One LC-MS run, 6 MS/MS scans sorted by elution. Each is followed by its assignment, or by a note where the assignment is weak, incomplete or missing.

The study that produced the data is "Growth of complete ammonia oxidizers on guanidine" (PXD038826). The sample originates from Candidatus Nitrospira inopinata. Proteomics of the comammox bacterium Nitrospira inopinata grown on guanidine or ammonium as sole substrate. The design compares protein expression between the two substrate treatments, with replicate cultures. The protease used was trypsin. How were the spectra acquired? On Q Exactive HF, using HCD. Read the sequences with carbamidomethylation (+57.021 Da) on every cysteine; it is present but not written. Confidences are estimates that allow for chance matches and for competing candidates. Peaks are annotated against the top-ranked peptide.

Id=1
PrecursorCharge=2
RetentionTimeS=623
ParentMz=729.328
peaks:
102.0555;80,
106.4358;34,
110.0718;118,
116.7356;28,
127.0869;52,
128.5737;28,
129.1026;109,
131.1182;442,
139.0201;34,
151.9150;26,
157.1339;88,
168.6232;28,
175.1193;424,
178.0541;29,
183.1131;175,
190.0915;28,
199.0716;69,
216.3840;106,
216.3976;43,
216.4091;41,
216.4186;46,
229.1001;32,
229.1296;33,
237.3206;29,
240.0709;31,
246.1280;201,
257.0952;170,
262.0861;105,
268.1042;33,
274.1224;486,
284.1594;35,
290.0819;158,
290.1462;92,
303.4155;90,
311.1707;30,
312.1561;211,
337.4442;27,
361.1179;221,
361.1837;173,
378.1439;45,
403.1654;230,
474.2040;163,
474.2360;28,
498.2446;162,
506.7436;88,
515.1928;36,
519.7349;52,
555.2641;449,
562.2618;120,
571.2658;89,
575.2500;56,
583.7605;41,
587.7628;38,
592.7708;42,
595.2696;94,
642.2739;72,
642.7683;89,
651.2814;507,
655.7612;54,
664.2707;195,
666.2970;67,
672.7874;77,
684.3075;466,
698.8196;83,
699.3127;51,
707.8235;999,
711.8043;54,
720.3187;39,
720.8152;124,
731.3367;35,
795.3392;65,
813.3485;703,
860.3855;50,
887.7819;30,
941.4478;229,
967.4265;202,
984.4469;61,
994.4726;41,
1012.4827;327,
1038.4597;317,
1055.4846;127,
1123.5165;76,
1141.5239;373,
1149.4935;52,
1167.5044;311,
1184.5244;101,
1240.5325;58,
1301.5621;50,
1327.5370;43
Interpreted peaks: immonium E = 102.0555, immonium H = 110.0718, y_1 = 175.1193, a_2 = 246.1280, internal CE-CO = 262.0861, b_2 = 274.1224, internal CE = 290.0819, y_2 = 290.1462, internal CEA = 361.1179, y_3 = 361.1837, b_3 = 403.1654, b_4 = 474.2040, y_4 = 498.2446, y_9-NH3++ = 519.7349, y_5 = 555.2641, y_10-H2O++ = 583.7605, y_10++ = 592.7708, b_11++ = 642.2739, y_11-NH3++ = 664.2707, y_6-H2O = 666.2970, y_11++ = 672.7874, y_6 = 684.3075, prec-H2O++ = 720.3187, prec-NH3++ = 720.8152, y_7-H2O = 795.3392, y_7 = 813.3485, y_8-NH3 = 967.4265, y_8 = 984.4469, y_9-NH3 = 1038.4597, y_9 = 1055.4846, y_10-NH3 = 1167.5044, y_10 = 1184.5244, y_11-NH3 = 1327.5370
Interpretation: LCEAK[+43.0058]EEGHADR
How sure: 0.90

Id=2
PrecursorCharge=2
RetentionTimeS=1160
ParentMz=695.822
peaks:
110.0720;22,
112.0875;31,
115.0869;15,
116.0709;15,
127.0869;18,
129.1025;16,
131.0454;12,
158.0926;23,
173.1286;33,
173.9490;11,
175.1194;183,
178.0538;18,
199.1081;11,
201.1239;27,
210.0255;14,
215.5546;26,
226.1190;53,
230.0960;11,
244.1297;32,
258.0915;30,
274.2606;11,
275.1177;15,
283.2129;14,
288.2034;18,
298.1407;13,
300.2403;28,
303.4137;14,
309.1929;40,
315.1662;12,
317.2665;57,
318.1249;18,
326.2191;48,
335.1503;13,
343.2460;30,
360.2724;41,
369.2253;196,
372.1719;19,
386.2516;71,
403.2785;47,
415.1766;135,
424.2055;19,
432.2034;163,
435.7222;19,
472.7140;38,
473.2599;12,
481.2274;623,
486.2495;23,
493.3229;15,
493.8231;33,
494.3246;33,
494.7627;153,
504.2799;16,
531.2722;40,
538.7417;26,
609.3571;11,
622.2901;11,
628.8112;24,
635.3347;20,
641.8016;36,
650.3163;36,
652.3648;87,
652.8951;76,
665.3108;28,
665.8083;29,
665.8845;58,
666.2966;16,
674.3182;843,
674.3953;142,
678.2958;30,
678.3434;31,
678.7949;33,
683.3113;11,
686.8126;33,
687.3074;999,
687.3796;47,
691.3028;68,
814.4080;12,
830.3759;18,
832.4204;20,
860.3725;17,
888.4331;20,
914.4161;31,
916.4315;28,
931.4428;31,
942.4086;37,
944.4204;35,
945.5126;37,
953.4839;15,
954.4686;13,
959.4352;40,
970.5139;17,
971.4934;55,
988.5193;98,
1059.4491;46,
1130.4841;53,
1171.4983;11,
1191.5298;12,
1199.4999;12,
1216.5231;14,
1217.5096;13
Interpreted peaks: immonium R-NH3 = 112.0875, b_1 = 131.0454, y_1-NH3 = 158.0926, y_1 = 175.1194, b_2-H2O = 226.1190, internal PC-CO = 230.0960, b_2 = 244.1297, internal PC = 258.0915, b_3 = 315.1662, y_2-NH3 = 318.1249, y_2 = 335.1503, y_3-NH3 = 415.1766, y_6++ = 424.2055, y_3 = 432.2034, y_7-NH3++ = 472.7140, y_7++ = 481.2274, y_4 = 531.2722, y_8++ = 538.7417, y_10-NH3++ = 622.2901, b_6-NH3 = 683.3113, prec-H2O++ = 686.8126, prec-NH3++ = 687.3074, y_5 = 691.3028, y_6-NH3 = 830.3759, b_7 = 860.3725, a_8 = 931.4428, b_8-NH3 = 942.4086, y_7-NH3 = 944.4204, b_8 = 959.4352, y_8-NH3 = 1059.4491, y_9-NH3 = 1130.4841, b_10-NH3 = 1199.4999, b_10 = 1216.5231
Interpretation: [+43.0058]-SLADNRCVPCR
How sure: 0.90

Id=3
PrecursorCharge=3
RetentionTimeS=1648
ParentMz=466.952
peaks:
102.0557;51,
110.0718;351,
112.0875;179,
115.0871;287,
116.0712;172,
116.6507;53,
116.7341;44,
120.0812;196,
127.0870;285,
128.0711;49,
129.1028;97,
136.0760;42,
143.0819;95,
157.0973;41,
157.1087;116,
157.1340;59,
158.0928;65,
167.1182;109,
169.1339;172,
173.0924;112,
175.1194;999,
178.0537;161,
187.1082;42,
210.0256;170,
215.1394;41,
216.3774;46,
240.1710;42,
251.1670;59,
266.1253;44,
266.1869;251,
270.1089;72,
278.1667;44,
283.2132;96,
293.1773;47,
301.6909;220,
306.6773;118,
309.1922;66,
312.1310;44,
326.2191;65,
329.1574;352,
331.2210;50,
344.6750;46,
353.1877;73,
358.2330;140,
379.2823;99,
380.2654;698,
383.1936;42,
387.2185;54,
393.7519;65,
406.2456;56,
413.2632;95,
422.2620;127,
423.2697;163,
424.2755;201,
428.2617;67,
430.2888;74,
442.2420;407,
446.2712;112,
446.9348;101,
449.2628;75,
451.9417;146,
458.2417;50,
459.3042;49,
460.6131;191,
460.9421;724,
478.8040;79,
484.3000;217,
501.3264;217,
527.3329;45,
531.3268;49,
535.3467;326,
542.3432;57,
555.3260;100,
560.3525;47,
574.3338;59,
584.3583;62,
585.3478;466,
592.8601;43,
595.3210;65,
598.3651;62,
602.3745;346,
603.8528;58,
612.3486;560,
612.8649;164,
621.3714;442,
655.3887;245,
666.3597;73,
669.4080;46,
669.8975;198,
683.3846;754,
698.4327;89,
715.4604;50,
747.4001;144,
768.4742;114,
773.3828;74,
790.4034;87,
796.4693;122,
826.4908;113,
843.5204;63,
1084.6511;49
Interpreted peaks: immonium R-NH3 = 112.0875, y_1-H2O = 157.1087, y_1-NH3 = 158.0928, internal TA = 173.0924, y_1 = 175.1194, internal IT = 215.1394, y_4++ = 251.1670, b_5++ = 278.1667, y_5-NH3++ = 293.1773, y_5++ = 301.6909, b_6++ = 306.6773, b_3-NH3 = 312.1310, b_3 = 329.1574, y_2 = 331.2210, y_6++ = 358.2330, y_7++ = 393.7519, y_3-NH3 = 413.2632, y_8++ = 422.2620, internal TAVR = 428.2617, y_3 = 430.2888, b_4 = 442.2420, b_9++ = 449.2628, prec-H2O+++ = 460.6131, prec-NH3+++ = 460.9421, y_9++ = 478.8040, y_4-NH3 = 484.3000, y_4 = 501.3264, a_5 = 527.3329, y_10++ = 535.3467, b_5 = 555.3260, y_5-H2O = 584.3583, y_5-NH3 = 585.3478, y_11++ = 592.8601, b_6-NH3 = 595.3210, y_5 = 602.3745, b_12-NH3++ = 603.8528, b_6 = 612.3486, y_12++ = 621.3714, a_7 = 655.3887, b_7-NH3 = 666.3597, b_7 = 683.3846, y_6-NH3 = 698.4327, y_6 = 715.4604, a_8 = 768.4742, b_8 = 796.4693, y_8-NH3 = 826.4908, y_8 = 843.5204
Interpretation: RGDLIGAITAVRR via the M+1 peak
How sure: 0.99

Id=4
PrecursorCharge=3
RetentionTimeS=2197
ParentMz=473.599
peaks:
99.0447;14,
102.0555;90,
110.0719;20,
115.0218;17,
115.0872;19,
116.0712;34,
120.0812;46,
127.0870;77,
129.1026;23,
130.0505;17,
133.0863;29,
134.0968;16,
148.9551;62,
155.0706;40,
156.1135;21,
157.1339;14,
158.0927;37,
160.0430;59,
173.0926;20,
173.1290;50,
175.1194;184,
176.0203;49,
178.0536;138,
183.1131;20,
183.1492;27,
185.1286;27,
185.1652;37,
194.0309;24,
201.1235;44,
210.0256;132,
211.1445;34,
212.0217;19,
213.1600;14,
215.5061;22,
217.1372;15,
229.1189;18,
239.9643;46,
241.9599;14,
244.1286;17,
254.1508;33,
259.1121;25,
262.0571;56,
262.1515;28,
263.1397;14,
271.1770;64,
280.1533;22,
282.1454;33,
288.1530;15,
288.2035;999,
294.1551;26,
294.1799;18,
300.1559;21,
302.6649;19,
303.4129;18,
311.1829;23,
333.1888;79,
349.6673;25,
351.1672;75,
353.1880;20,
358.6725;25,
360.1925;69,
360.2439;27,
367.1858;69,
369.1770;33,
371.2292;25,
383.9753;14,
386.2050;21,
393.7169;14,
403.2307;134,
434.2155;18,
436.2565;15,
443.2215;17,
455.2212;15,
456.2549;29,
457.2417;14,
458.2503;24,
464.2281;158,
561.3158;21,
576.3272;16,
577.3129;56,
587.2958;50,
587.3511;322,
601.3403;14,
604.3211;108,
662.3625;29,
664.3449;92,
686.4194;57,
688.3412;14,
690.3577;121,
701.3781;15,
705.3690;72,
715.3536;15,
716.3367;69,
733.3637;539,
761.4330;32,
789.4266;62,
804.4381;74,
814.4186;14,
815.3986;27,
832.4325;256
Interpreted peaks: immonium E = 102.0555, immonium F = 120.0812, internal IA-CO = 157.1339, y_1-NH3 = 158.0927, y_1 = 175.1194, internal IA = 185.1286, internal VI-CO = 185.1652, internal EV-CO = 201.1235, internal VI = 213.1600, internal EV = 229.1189, y_2-NH3 = 271.1770, y_2 = 288.2035, y_5++ = 294.1799, internal IAD = 300.1559, b_4++ = 302.6649, b_2-NH3 = 311.1829, b_5-NH3++ = 358.6725, b_5++ = 367.1858, y_3-NH3 = 386.2050, y_3 = 403.2307, y_4-H2O = 456.2549, y_4-NH3 = 457.2417, b_3-NH3 = 458.2503, a_4 = 576.3272, b_4-NH3 = 587.2958, y_5 = 587.3511, b_4 = 604.3211, y_6 = 686.4194, a_5 = 705.3690, b_5-H2O = 715.3536, b_5-NH3 = 716.3367, b_5 = 733.3637, a_6 = 804.4381, b_6-H2O = 814.4186, b_6-NH3 = 815.3986, b_6 = 832.4325
Interpretation: [+43.0058]-KRFEEVIADIR
How sure: 0.50
Runners-up: K[+43.0058]RFEEVIADIR [0.40]

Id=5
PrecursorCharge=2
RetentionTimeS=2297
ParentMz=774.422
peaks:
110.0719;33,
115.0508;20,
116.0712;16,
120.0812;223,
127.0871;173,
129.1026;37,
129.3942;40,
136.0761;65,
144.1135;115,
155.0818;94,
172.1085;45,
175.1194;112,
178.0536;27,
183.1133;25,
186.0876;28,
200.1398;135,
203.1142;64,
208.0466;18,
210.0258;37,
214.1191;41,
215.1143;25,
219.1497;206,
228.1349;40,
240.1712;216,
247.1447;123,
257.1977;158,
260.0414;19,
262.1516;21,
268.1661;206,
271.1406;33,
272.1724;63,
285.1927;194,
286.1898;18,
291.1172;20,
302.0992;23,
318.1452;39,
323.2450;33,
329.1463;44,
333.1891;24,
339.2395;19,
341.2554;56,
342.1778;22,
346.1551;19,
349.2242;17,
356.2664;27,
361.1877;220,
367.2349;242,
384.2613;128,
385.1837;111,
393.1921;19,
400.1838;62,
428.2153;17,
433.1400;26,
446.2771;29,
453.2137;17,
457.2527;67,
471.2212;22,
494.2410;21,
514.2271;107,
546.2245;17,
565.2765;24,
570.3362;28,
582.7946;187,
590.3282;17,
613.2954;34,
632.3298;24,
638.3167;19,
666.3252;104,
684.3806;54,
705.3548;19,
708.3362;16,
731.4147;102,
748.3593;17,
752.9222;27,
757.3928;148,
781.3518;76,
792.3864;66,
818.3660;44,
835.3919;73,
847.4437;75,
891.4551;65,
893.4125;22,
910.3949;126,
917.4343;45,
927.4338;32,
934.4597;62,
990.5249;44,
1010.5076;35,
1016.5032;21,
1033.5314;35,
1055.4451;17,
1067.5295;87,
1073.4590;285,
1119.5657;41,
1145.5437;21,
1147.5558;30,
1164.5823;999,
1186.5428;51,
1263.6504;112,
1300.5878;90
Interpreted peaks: internal PG-CO = 127.0871, immonium Y = 136.0761, a_1 = 144.1135, internal PG = 155.0818, y_1 = 175.1194, internal GQ = 186.0876, internal NL-CO = 200.1398, internal NL = 228.1349, a_2 = 257.1977, b_2-NH3 = 268.1661, y_2 = 272.1724, b_2 = 285.1927, internal PGY = 318.1452, a_3 = 356.2664, b_3-NH3 = 367.2349, b_3 = 384.2613, y_4 = 457.2527, y_5 = 570.3362, y_10++ = 582.7946, y_11++ = 632.3298, y_6 = 684.3806, internal PGYYNL = 708.3362, y_7 = 847.4437, y_8 = 1010.5076, y_9 = 1067.5295, y_10-NH3 = 1147.5558, y_10 = 1164.5823, y_11 = 1263.6504
Interpretation: K[+43.0058]LVPGYYNLGQPR
How sure: 0.85

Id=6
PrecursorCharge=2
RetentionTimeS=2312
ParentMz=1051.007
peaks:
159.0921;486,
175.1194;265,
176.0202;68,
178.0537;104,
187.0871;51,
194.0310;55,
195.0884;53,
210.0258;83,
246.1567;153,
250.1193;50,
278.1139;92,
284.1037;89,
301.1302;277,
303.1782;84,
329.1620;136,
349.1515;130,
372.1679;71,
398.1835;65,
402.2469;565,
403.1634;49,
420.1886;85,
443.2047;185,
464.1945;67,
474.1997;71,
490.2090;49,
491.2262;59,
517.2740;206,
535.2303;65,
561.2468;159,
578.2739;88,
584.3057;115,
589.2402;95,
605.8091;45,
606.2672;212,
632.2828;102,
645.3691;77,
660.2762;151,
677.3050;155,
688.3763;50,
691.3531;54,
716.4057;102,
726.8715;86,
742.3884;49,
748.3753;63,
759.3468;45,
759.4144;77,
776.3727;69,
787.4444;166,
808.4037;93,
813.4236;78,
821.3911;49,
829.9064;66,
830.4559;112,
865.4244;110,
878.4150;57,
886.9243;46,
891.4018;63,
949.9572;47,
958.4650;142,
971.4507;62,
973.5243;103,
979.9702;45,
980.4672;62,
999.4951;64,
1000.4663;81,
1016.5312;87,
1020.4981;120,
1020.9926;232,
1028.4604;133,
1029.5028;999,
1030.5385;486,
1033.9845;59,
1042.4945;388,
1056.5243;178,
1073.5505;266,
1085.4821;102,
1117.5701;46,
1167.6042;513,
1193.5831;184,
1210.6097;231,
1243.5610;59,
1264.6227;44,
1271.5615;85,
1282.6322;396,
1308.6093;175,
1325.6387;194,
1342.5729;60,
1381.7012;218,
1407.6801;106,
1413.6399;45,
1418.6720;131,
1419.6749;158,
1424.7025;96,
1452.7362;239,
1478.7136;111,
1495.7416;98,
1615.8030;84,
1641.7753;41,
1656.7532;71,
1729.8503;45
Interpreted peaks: immonium W = 159.0921, y_1 = 175.1194, internal HG = 195.0884, internal NY-CO = 250.1193, internal NY = 278.1139, internal WN = 301.1302, y_2 = 303.1782, b_3 = 329.1620, internal NYA = 349.1515, internal AWN = 372.1679, y_3 = 402.2469, b_4 = 443.2047, internal WNY = 464.1945, y_4 = 517.2740, internal AWNY = 535.2303, a_5 = 578.2739, b_5-NH3 = 589.2402, y_10++ = 605.8091, b_5 = 606.2672, b_6-NH3 = 660.2762, b_6 = 677.3050, y_5 = 688.3763, y_6-NH3 = 742.3884, y_13++ = 748.3753, b_7-NH3 = 759.3468, y_6 = 759.4144, b_7 = 776.3727, y_7-NH3 = 813.4236, y_14-NH3++ = 821.3911, y_14++ = 829.9064, y_7 = 830.4559, y_15-NH3++ = 878.4150, y_15++ = 886.9243, b_8 = 891.4018, y_16-NH3++ = 971.4507, y_16++ = 979.9702, y_16++ iso1 = 980.4672, y_8-NH3 = 999.4951, a_9 = 1000.4663, y_8 = 1016.5312, b_9 = 1028.4604, prec-NH3++ = 1042.4945, y_9-NH3 = 1056.5243, y_9 = 1073.5505, b_10 = 1085.4821, y_10-NH3 = 1193.5831, y_10 = 1210.6097, a_11 = 1243.5610, b_11 = 1271.5615, y_11-NH3 = 1308.6093, y_11 = 1325.6387, y_12-NH3 = 1407.6801, b_13 = 1413.6399, y_12 = 1424.7025, y_13-NH3 = 1478.7136, y_13 = 1495.7416, y_14-NH3 = 1641.7753
Interpretation: AAWNYAVDHGWAAK[+43.0058]DVQR
How sure: 0.90